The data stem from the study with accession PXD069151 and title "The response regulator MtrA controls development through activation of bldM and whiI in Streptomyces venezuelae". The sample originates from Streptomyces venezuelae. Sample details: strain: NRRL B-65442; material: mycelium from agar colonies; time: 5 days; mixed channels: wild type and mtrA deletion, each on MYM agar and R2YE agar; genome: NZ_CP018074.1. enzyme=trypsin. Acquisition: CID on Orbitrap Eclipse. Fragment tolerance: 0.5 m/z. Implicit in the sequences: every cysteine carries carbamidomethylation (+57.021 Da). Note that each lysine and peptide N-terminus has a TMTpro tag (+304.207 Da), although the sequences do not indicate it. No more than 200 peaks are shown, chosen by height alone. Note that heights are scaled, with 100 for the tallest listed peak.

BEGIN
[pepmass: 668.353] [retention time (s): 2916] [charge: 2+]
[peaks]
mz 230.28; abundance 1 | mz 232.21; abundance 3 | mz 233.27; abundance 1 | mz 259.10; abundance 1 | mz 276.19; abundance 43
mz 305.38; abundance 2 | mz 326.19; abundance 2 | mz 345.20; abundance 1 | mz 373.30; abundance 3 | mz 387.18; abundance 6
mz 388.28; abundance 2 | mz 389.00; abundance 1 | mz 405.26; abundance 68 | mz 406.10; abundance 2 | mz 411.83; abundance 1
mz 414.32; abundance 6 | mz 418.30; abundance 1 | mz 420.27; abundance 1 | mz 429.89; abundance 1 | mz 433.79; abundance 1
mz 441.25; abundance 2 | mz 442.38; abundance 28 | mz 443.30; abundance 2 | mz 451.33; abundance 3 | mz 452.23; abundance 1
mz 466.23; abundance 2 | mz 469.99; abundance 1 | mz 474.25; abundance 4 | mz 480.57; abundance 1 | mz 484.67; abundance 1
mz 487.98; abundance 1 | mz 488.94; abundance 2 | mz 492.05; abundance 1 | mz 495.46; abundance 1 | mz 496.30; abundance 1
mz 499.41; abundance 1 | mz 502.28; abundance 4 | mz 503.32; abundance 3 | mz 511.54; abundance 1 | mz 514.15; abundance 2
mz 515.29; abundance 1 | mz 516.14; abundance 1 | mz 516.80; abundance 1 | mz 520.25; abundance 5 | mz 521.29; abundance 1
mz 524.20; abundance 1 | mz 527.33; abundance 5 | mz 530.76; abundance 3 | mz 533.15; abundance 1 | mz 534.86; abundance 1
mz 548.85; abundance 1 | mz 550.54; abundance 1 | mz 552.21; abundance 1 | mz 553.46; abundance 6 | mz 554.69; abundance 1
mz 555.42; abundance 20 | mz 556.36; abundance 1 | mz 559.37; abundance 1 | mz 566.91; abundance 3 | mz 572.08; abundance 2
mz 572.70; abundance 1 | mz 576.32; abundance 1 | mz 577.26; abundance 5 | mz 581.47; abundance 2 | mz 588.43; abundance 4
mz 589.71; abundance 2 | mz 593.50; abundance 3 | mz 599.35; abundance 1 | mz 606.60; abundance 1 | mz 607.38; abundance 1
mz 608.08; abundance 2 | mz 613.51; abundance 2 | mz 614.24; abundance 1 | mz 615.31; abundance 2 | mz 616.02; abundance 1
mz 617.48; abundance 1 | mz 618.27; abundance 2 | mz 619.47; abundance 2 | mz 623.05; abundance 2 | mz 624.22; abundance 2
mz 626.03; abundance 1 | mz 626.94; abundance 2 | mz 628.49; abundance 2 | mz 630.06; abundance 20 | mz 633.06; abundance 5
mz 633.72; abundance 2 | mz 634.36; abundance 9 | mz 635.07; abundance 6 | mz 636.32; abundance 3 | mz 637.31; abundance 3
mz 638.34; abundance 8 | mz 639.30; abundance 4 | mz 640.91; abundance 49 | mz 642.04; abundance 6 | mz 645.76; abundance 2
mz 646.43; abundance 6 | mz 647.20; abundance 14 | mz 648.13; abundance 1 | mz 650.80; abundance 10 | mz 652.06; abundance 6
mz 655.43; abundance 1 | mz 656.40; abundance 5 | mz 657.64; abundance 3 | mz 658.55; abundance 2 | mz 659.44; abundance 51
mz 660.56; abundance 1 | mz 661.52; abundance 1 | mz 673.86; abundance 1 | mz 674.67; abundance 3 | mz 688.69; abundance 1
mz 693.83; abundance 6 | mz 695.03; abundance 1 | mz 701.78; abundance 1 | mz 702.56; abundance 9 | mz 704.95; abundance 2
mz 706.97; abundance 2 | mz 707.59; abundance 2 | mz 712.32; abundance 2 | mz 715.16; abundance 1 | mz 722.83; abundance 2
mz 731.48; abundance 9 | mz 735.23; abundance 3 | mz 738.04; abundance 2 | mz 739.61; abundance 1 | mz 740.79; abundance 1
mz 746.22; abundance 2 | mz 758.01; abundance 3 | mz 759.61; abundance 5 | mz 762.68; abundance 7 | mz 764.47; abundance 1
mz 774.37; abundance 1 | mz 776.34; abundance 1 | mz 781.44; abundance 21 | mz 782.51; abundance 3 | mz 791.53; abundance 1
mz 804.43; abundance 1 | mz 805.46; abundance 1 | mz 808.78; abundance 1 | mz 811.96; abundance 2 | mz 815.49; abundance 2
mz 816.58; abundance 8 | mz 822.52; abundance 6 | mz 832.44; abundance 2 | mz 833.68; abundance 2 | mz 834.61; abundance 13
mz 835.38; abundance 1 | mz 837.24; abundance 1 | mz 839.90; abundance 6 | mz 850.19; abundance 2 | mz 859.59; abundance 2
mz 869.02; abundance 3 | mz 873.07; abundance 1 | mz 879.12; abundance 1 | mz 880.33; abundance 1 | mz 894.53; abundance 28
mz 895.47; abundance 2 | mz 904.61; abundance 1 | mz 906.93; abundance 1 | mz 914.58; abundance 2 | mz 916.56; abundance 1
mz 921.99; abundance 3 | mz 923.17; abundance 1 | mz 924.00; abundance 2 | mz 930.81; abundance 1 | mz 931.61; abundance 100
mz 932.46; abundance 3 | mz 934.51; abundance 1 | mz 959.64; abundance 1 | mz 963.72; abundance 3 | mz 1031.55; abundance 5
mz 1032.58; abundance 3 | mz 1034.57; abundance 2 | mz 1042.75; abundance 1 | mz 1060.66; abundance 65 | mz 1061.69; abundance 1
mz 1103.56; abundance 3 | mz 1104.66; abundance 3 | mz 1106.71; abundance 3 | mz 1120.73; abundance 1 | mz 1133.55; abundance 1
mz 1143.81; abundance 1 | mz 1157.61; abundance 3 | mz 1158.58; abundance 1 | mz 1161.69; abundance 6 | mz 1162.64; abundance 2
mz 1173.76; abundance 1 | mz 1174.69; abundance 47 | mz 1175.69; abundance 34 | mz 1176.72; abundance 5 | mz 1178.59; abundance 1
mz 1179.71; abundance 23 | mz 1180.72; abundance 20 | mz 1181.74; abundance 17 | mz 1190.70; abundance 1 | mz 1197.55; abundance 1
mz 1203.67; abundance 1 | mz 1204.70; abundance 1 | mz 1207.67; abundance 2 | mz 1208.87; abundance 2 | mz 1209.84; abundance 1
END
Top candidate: HLFGGDETR
Confidence in the match: confident, 99%
Could also be: n/a
Calculated monoisotopic mass: 1334.6904 Da; Share of listed intensity explained: 47%; Backbone bonds with an ion: 8 of 8; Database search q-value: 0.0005; Protein: Phosphonatase-like hydrolase (DEJ46_25335, A0A5P2B0Z1); Position in protein: 67-75; Species: Streptomyces venezuelae; Neutral mass: 1334.691 Da; Order not shown by the fragments: none
Fragment matches: {"276.19": "y(2)", "405.26": "y(3)", "406.10": "y(3) M+1", "414.32": "a(1)", "442.38": "b(1)", "443.30": "b(1) M+1", "502.28": "y(4)-18", "520.25": "y(4)", "521.29": "y(4) M+1", "555.42": "b(2)", "556.36": "b(2) M+1", "577.26": "y(5)", "634.36": "y(6)", "659.44": "precursor-18^2", "702.56": "b(3)", "731.48": "a(4)", "759.61": "b(4)", "781.44": "y(7)", "782.51": "y(7) M+1", "816.58": "b(5)", "894.53": "y(8)", "895.47": "y(8) M+1", "931.61": "b(6)", "932.46": "b(6) M+1", "1060.66": "b(7)", "1061.69": "b(7) M+1", "1161.69": "b(8)", "1162.64": "b(8) M+1"}